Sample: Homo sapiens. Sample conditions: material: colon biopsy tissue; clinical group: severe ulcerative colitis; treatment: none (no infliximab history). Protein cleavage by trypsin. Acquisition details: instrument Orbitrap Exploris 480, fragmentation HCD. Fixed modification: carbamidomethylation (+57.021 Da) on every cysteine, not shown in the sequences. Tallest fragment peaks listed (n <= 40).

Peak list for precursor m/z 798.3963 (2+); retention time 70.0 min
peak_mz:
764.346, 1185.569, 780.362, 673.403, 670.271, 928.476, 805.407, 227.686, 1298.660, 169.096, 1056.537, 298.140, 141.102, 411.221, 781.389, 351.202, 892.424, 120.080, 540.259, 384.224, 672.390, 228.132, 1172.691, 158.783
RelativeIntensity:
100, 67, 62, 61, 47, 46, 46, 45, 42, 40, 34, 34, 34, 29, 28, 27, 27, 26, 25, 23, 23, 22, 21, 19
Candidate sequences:
1) PAELEQFESTIGFK | 90%
PTMs: none
Molecular formula: C73H110N16O24
Calculated mass: 1594.7879 Da
Mass error: -6.2 ppm
Cleavages seen: 6 of 13
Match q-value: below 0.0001
Species: Homo sapiens
Measured neutral mass: 1594.778 Da
Order not shown by the fragments: P1-A2, F7-I11, G12-K14
Interpreted peaks:
y10 1185.569
y8 928.476
y11 1298.660
b2 169.096
y9 1056.537
b3 298.140
a2 141.102
b4 411.221
y3 351.202
imm(F) 120.080
b5 540.259